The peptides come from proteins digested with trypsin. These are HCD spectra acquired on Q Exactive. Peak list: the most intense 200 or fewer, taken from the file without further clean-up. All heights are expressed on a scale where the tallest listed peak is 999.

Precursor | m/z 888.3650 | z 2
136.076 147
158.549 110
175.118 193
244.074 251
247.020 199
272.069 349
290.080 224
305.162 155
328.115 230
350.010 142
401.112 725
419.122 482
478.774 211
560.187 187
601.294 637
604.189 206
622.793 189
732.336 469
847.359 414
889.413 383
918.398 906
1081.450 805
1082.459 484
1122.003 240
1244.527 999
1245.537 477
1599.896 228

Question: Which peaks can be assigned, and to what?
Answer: 136.076 is immonium Y, 175.118 is y1, 272.069 is b2-H2O, 290.080 is b2, 401.112 is b3-H2O, 419.122 is b3, 601.294 is y5, 732.336 is y6, 847.359 is y7, 918.398 is y8, 1081.450 is y9, 1082.459 is y9+i, 1244.527 is y10, 1245.537 is y10+i

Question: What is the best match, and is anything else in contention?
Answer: EC(cam)EIYYADMPAEER (confidence 0.99)